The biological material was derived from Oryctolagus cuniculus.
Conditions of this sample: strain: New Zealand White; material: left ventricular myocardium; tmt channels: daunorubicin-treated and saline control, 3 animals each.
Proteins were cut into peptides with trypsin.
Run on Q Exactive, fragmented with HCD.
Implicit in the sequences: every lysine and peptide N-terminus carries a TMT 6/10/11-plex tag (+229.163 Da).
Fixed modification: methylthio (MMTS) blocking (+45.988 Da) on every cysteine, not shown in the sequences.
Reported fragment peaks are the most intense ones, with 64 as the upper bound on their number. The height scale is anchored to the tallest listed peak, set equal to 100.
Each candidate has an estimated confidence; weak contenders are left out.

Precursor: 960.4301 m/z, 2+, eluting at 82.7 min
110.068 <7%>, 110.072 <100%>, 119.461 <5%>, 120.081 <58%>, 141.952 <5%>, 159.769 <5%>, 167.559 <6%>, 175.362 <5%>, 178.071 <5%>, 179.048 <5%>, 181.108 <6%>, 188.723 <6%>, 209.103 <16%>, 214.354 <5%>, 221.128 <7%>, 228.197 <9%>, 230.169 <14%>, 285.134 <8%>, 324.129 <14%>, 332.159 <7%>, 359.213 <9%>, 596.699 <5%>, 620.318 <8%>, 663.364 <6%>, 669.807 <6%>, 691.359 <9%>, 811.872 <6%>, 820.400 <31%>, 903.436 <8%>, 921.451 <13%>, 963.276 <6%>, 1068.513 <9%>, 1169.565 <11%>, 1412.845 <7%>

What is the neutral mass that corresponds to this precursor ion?
That works out to 1918.846 Da: (m/z − 1.00728) × 2.

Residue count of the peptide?
The peptide is 14 residues long.

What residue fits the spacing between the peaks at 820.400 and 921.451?
Difference 101.051, in line with threonine (T) (residue mass 101.048).

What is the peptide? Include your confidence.
EFNAETFTFHADIC
Reliability: secure

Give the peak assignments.
110.07 → imm(H)
120.08 → imm(F)
820.40 → b5
209.10 → internal HA
324.13 → internal HAD
230.17 → tag ion
921.45 → b6
1169.57 → b8
1068.51 → b7
359.21 → b1
691.36 → b4
903.44 → b6-18
285.13 → internal FH
620.32 → b3
181.11 → internal HA-28
811.87 → b12-17^2
663.36 → a4

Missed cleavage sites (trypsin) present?
Missed sites: 0.

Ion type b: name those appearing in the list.
b1, b3, b4, b5, b6, b7 and b8.

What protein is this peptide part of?
Albumin (ALB, P49065), residues 525 to 538; the same sequence is also encoded elsewhere (other genes: 1).

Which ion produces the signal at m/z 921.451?
m/z 921.451 is b6: the first 6 residues (EFNAET), charge 1+.